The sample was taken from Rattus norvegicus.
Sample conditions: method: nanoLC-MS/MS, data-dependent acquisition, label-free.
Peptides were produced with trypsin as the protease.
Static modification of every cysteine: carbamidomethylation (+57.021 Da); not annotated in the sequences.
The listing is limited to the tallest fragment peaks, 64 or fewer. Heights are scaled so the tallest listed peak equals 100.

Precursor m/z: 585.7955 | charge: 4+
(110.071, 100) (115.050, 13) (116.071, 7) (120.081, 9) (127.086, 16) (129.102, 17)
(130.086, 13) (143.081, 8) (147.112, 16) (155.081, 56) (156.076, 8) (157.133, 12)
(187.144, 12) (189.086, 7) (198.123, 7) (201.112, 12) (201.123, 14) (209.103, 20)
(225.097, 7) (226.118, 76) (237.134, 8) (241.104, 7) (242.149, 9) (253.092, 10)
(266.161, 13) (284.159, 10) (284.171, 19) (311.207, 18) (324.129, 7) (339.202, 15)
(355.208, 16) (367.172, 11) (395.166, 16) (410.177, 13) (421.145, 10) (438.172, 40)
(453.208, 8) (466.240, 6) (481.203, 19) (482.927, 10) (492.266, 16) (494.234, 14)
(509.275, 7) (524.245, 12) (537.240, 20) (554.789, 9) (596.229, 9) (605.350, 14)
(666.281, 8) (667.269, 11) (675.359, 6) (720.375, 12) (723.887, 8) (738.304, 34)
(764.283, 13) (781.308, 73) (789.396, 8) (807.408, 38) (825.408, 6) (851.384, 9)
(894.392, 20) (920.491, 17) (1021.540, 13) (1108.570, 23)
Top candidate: [Carbamyl]-AADHVEDLPGALSTLSDLHAHK
Estimated confidence: more likely than not, 75%
Other contenders: another sequence or form (less likely, 25%)
Neutral mass: 2339.153 Da
Labelled peaks:
110.071,immonium H
115.050,b1
127.086,internal PG-CO
129.102,y1-H2O
130.086,y1-NH3
147.112,y1
155.081,internal PG
189.086,internal ST
201.123,internal LS
209.103,internal HA
225.097,internal DH-CO
226.118,internal PGA
237.134,internal HV
242.149,internal GAL
253.092,internal DH
266.161,y2-H2O
284.171,y2
324.129,internal ADH
339.202,internal LPGA
355.208,y3
410.177,a4
438.172,b4
453.208,internal SDLH
481.203,internal DHVE
482.927,y14+++
492.266,y4
537.240,b5
554.789,y10++
605.350,y5
666.281,b6
675.359,y13++
720.375,y6
723.887,y14++
781.308,b7
789.396,y7-H2O
807.408,y7
894.392,b8
920.491,y8
1021.540,y9
1108.570,y10